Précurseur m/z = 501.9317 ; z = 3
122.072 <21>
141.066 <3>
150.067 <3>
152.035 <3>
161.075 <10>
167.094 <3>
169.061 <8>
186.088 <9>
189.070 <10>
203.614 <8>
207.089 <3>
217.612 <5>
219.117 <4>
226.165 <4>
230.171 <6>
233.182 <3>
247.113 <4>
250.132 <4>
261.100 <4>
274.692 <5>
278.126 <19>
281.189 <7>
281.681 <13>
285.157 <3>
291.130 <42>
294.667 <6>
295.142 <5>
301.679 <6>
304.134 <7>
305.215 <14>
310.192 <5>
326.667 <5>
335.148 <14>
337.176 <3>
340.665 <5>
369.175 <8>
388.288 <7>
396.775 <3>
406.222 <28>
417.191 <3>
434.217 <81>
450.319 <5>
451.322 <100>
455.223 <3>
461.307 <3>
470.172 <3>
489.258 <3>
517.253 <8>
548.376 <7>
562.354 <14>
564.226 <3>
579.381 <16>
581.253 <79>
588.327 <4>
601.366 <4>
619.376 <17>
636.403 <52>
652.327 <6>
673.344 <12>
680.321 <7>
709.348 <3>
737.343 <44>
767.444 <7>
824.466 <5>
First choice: (tmtpro)-MEDEM(ox)PK(tmtpro) 75% or something else 25%
Neutral mass: 1502.773 Da
Peak identities:
| m/z | ion |
|---|---|
| 226.165 | y1 2+ |
| 274.692 | y2 2+ |
| 305.215 | whole tag |
| 451.322 | y1 |
| 548.376 | y2 |
| 652.327 | a3 |

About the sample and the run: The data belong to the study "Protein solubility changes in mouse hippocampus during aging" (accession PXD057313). The biological material was derived from Mus musculus. Sample conditions: run type: fraction series; material: hippocampus; fraction: 40. Digestion protease: trypsin. Acquisition details: instrument Orbitrap Exploris 480, fragmentation HCD.